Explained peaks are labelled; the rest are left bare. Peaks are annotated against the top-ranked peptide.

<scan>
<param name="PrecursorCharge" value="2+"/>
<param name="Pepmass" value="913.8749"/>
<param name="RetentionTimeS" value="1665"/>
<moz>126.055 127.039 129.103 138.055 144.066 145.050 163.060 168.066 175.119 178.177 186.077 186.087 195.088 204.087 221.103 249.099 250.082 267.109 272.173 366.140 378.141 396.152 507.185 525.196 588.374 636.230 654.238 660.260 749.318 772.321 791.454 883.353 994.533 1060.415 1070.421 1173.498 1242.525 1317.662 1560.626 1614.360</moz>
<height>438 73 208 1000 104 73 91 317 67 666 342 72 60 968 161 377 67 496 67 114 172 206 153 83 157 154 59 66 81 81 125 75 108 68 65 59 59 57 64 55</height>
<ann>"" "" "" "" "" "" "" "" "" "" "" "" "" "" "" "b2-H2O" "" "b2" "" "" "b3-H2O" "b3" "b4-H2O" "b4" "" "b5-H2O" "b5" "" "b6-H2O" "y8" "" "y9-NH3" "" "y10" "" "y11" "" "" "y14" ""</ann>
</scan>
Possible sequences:
1. EHEEELC[Carbamidomethyl]QSGHATGQD [good, 90%]
Modified residues: carbamidomethylation on C7; Molecular formula: C71H107N23O32S; Theoretical neutral mass: 1825.7173 Da; Error: +9.8 ppm; Backbone bonds with an ion: 6 of 15; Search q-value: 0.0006; Protein match: Gasdermin-E (Gsdme, Q9Z2D3); Taxon: Mus musculus; Measured neutral mass: 1825.735 Da

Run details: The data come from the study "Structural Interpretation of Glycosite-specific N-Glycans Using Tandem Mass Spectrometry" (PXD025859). Proteins reduced (DTT), alkylated (iodoacetamide), trypsin digested twice, desalted on C18/HLB; intact glycopeptides enriched by Oasis MAX and/or ZIC-HILIC in different orders; some treated with exoglycosidases; LC-MS/MS on Orbitrap Fusion Lumos with stepped collision energy. Recorded for this sample: organism: Mus musculus; material: brain; treatment: hexosaminidase. Protease used: trypsin. Note that the data were acquired on Orbitrap Fusion Lumos with HCD fragmentation.